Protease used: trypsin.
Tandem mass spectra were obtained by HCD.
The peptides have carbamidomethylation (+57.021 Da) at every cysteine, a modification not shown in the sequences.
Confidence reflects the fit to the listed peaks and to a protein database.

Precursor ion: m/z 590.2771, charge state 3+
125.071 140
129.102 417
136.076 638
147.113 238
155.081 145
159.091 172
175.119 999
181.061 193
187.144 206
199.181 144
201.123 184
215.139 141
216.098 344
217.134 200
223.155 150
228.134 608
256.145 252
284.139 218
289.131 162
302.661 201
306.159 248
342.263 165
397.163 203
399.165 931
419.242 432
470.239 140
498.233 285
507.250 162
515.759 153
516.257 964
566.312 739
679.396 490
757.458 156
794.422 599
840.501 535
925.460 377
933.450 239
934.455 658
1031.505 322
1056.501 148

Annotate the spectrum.
y1 +R: 175.119
y2 +M: 306.159
y3 +L: 419.242
y4 +F: 566.312
y5 +L: 679.396
y6 +D: 794.422
y7 +M: 925.460
y8 +M: 1056.501
b2 +SQ: 216.098
y2-NH3: 289.131
internal PWD: 399.165
internal PWDV: 498.233
imm. W: 159.091

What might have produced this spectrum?
SQPWDVMMDLFLMR
Confidence: 0.99